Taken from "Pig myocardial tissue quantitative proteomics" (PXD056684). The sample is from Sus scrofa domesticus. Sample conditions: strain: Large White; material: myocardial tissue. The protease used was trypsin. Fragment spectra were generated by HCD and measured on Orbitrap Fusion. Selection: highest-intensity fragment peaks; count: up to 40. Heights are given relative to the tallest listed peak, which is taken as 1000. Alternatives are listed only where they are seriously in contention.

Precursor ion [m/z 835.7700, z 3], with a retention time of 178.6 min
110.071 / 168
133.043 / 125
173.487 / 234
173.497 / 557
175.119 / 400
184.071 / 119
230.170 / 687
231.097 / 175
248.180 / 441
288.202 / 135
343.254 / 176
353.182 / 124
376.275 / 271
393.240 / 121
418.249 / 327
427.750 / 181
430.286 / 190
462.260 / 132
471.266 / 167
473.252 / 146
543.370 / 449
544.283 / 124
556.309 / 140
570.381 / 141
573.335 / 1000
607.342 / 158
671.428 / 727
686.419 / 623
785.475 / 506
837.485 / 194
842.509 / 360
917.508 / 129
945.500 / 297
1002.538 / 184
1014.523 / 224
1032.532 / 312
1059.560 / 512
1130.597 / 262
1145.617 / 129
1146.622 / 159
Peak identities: {"y5": 573.335, "b4": 671.428, "tag ion": 230.170, "y6": 686.419, "y10": 1059.560, "b5": 785.475, "b3": 543.370, "y1": 175.119, "y8": 842.509, "b7": 1032.532, "b6": 945.500, "y11": 1130.597, "b7-H2O": 1014.523, "b2": 430.286, "y9": 1002.538, "b1": 343.254, "int TE": 231.097, "b8 iso1": 1146.622, "y5-NH3": 556.309, "y2": 288.202, "b8": 1145.617, "a6": 917.508, "C(cam) immonium": 133.043}
Putative peptide: [+229.1629]-LSLQNC[+57.0215]SLTEAGC[+57.0215]GVLPSTLR
Confidence: 0.99
Modified residues: a TMT 6/10/11-plex tag on the N-terminus, carbamidomethylation on C6 and carbamidomethylation on C13
Matched intensity: 69%
Bond coverage: 16 of 20
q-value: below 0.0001
Neutral mass: 2504.288 Da
Order taken from the database: T9-E10, G14-V15, P17-T19